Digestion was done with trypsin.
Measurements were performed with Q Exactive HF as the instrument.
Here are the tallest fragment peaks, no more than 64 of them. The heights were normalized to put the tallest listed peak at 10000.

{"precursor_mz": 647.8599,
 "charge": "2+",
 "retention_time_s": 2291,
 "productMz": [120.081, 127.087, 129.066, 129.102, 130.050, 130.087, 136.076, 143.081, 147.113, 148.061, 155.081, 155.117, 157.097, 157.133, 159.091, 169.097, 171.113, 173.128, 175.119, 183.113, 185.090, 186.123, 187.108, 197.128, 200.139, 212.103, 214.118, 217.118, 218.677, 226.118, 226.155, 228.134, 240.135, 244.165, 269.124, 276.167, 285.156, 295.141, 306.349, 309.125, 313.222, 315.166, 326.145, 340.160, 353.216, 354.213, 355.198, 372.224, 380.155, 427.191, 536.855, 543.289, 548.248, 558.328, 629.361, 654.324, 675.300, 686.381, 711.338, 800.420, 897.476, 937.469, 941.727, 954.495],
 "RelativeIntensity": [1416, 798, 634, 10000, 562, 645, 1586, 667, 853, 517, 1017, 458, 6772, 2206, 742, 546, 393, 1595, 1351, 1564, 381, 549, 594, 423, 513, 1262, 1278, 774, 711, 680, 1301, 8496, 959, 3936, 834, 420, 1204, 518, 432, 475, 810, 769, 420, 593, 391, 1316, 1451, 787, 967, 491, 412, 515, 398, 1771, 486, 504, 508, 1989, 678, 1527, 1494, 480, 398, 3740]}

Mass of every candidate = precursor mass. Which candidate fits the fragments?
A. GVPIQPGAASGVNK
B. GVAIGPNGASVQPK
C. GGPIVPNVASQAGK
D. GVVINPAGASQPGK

Choice B, GVAIGPNGASVQPK. Match counts for b and y ions: 3 for A, 11 for B, 2 for C and 2 for D.

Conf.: 0.99
Fragment ions:
127.087: internal GP-CO
129.066: internal GA
129.102: a2
130.087: y1-NH3
147.113: y1
155.081: internal GP
157.097: b2
169.097: internal SV-H2O
171.113: internal VA
187.108: internal SV
200.139: a3
212.103: internal PN
226.118: internal QP
226.155: y2-H2O
228.134: b3
244.165: y2
269.124: internal GPN
315.166: internal SVQ
326.145: internal GPNG
340.160: internal PNGA
354.213: y3-H2O
355.198: y3-NH3
372.224: y3
427.191: internal PNGAS
558.328: y5
629.361: y6
686.381: y7
800.420: y8
897.476: y9
937.469: y10-NH3
954.495: y10